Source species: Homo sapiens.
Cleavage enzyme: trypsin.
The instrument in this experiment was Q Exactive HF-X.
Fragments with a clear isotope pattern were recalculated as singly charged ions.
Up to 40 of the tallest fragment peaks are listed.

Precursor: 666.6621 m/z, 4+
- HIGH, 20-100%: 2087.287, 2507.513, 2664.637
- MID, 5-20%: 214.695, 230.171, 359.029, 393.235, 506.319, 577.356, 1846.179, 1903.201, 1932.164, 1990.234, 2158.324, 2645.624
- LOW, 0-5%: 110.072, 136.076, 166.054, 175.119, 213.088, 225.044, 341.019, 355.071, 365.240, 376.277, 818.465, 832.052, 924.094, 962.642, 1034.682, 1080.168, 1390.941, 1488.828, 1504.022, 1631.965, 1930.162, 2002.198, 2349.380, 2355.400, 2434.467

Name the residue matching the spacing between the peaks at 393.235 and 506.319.
The two peaks differ by 113.084; this matches leucine or isoleucine (L/I), residue mass 113.084.

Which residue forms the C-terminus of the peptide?
Lysine, i.e. K.

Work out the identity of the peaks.
376.277 is y(1) +K(+229.16) | 962.642 is y(5) | 1390.941 is y(7) +K(+229.16)A | 1504.022 is y(8) +L | 1846.179 is y(12) | 1903.201 is y(13) +G | 1990.234 is y(14) +S | 2087.287 is y(15) +P | 2158.324 is y(16) +A | 393.235 is b(1) +(+229.16)-Y | 506.319 is b(2) +L | 577.356 is b(3) +A | 818.465 is b(6) +PSG | 365.240 is a(1) | 136.076 is imm. Y | 230.171 is cleaved tag

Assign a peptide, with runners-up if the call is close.
(+229.16)-YLAPSGPSGTLK(+229.16)AGK(+229.16)ATK(+229.16) (confidence 99%)

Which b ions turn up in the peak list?
b1, b2, b3 and b6.

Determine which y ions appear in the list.
y1, y5, y7, y8, y12, y13, y14, y15 and y16.

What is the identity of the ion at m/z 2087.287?
The peak at m/z 2087.287 comes from y(15), that is, the last 15 residues (PSGPSGTLKAGKATK), charge 1+.